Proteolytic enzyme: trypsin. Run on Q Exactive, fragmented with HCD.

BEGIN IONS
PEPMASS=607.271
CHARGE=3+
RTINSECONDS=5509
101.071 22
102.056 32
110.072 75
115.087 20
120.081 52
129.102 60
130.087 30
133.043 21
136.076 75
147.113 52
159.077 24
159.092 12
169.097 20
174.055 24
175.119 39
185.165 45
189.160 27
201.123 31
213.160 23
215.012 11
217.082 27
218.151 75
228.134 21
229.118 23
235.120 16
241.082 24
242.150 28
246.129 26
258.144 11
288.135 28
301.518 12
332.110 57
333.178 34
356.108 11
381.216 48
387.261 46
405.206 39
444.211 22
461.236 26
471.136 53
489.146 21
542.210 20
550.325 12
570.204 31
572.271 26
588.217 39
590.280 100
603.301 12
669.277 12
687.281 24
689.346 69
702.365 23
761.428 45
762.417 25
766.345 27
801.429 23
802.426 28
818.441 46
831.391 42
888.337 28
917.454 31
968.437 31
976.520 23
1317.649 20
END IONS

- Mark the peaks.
  147.113: y1, 218.151: y2, 333.178: y3, 461.236: y4, 590.280: y5, 689.346: y6, 802.426: y7, 917.454: y8, 489.146: b4, 588.217: b5, 687.281: b6, 129.102: y1-18, 130.087: y1-17, 201.123: y2-17, 444.211: y4-17, 572.271: y5-18, 241.082: b2-18, 356.108: b3-18, 471.136: b4-18, 570.204: b5-18, 669.277: b6-18, 102.056: a1, 332.110: int. SED, 101.071: immonium Q

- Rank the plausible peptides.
  EEDDVVSEDLVEQDAK, highly likely

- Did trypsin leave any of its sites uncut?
  None.